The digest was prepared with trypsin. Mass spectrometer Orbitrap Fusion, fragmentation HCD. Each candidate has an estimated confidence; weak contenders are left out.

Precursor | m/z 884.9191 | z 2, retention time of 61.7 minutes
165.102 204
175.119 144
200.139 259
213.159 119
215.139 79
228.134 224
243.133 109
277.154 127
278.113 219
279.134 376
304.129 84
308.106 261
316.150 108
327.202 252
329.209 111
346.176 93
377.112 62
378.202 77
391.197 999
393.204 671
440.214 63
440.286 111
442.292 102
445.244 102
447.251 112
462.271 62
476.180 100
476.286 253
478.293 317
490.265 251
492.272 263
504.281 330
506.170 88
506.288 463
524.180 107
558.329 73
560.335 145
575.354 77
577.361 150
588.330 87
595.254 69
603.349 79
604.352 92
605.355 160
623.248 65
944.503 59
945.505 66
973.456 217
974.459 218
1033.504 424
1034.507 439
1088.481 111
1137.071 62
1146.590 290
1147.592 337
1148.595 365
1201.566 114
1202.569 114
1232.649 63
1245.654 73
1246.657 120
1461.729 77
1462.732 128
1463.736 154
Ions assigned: 175.119 (y1+ +R), 1033.504 (y9+), 1146.590 (y10+ +I), 1245.654 (y11+ +V), 1461.729 (y13+ +SE), 308.106 (b2+ +FC[Carbamidomethyl]), 524.180 (b4+ +SE), 623.248 (b5+ +V), 506.170 (b4-H2O+), 595.254 (a5+), 1034.507 (y9+ 13C), 1147.592 (y10+ 13C), 1148.595 (y10+ 13C2), 1462.732 (y13+ 13C), 1463.736 (y13+ 13C2)
Peptide call: FC[Carbamidomethyl]SEVIFPLNQSGDR (high)
Modified residues: carbamidomethylation on C2
Elemental formula: C77H117N21O25S
Precursor mass error: -0.8 ppm
Explained intensity: 26%
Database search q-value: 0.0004
Measured neutral mass: 1767.824 Da